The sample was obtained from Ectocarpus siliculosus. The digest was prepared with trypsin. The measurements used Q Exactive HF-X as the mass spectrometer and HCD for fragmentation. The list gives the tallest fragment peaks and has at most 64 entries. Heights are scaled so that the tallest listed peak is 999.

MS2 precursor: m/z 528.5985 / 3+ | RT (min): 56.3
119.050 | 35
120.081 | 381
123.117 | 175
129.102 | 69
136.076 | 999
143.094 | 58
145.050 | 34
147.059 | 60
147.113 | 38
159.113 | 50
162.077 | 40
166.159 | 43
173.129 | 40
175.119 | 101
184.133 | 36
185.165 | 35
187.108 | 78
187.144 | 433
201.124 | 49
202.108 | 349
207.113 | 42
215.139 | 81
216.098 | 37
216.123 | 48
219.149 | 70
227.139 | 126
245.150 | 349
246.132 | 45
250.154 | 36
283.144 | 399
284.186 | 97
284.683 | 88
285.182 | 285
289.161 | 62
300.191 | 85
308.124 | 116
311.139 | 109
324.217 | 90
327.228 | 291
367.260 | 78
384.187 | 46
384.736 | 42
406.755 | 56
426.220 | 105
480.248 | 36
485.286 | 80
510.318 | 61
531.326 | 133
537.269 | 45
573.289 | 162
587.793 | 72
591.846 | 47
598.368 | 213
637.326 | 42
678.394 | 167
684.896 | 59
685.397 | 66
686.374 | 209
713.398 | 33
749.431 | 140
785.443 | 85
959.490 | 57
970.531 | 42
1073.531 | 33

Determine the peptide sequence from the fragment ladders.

The precursor's neutral mass is 1582.774 Da, given m/z 528.5985 and charge 3+.

y series read C-terminus first; origin at water plus a proton (19.018):
y1 175.119: +156.101 = R
y2 289.161: +114.042 = N
y3 426.220: +137.059 = H
y4 573.289: +147.069 = F
y5 686.374: +113.085 = L/I
y6 785.443: +99.069 = V
y 959.490: +174.047 = possibly S + S
y 1073.531: +114.041 = N
Last y ion to whole peptide (MH+): 510.25 = an unassigned stretch

Putting the steps together: {510.25}N{174.047}VLFHNR. This is not a full sequence. Any L could be I.

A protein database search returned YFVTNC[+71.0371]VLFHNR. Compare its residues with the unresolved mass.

510.25: YFVT, 510.248 by calculation
174.047: C[+71.0371], 174.046 by calculation
The peptide's calculated mass is 1582.771 Da.

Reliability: probable
Peak assignments: immonium Y 136.076, a2 283.144, immonium F 120.081, y5 686.374, y4 573.289, b2 311.139, y3 426.220, y1 175.119, y6 785.443, y9++ 587.793, y2 289.161, y7 959.490, y8++ 537.269, y10++ 637.326, y7++ 480.248, y8 1073.531